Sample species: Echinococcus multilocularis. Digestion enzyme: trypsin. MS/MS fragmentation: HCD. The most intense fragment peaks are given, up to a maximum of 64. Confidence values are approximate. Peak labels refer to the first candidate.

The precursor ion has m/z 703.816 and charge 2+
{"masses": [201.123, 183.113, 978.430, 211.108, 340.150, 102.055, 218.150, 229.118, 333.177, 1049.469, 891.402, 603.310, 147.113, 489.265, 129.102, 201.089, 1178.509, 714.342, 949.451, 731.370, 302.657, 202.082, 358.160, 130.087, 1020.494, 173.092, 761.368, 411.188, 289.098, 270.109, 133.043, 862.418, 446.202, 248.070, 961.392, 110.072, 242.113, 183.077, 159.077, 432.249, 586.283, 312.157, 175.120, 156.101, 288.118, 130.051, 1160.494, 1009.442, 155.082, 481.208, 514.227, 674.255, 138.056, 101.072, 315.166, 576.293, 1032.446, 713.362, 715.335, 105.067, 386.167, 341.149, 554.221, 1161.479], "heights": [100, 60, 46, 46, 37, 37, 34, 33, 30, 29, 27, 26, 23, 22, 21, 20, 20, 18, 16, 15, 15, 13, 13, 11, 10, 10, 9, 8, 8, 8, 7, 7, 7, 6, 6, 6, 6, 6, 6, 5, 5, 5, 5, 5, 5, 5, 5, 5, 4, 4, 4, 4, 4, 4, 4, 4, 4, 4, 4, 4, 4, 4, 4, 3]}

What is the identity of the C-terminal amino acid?
That is lysine (K).

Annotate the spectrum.
ion	m/z
y1	147.113
y2	218.150
y3	333.177
y4	432.249
y5	489.265
y6	603.310
y7	731.370
y8	891.402
y8²⁺	446.202
y9	978.430
y10	1049.469
y11	1178.509
b2	229.118
b3	358.160
y1-H2O	129.102
y1-NH3	130.087
y3-H2O	315.166
y6-NH3	586.283
y7-H2O	713.362
y7-NH3	714.342
y9-NH3²⁺	481.208
y10-NH3	1032.446
y11-H2O	1160.494
y11-NH3	1161.479
b2-H2O	211.108
b3-H2O	340.150
b4-H2O	411.188
a1	102.055
a2	201.123
internal AS	159.077
internal SC(+57.02)	248.070
internal EAS-H2O	270.109
internal EAS	288.118
internal C(+57.02)Q	289.098
internal NGVD	386.167
imm Q	101.072
imm C(cam)	133.043

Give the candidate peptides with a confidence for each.
EVEASC(+57.02)QNGVDAK (secure)